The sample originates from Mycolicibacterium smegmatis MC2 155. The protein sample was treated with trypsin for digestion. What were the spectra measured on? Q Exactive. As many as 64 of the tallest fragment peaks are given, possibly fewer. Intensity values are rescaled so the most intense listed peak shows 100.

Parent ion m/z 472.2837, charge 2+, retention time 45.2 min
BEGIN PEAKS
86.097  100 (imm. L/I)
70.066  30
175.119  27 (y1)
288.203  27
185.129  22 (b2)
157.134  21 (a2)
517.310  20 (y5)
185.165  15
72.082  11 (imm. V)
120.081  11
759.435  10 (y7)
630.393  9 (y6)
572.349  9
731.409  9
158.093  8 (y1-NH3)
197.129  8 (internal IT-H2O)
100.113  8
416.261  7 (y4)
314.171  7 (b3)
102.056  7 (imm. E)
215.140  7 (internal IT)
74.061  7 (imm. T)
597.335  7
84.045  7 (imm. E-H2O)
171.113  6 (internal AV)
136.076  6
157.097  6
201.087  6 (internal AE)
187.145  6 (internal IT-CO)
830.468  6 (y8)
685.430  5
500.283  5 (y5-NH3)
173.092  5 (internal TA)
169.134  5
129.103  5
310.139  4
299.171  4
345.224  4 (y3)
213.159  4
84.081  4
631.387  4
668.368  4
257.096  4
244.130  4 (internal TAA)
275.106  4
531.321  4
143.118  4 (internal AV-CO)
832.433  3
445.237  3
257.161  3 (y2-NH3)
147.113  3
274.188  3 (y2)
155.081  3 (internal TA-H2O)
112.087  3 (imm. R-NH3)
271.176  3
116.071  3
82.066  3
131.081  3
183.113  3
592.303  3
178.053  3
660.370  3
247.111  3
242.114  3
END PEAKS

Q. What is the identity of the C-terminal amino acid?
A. That is arginine (R).

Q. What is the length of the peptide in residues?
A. A total of 9 residues.

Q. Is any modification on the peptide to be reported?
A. Modifications to report: none.

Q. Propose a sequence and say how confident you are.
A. LAEITAAVR
Confidence: 0.99

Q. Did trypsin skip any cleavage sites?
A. Missed cleavages: none.

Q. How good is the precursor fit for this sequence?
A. The calculated m/z comes out at 472.2822, for an error of +3.2 ppm.

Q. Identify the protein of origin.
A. 3-oxoadipate enol-lactone hydrolase (MSMEI_1857, I7G6P9), residues 231 to 239; the same sequence is also encoded elsewhere (other genes: 1).

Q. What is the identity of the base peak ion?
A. At m/z 86.097: imm. L/I, corresponding to the immonium ion of leucine or isoleucine.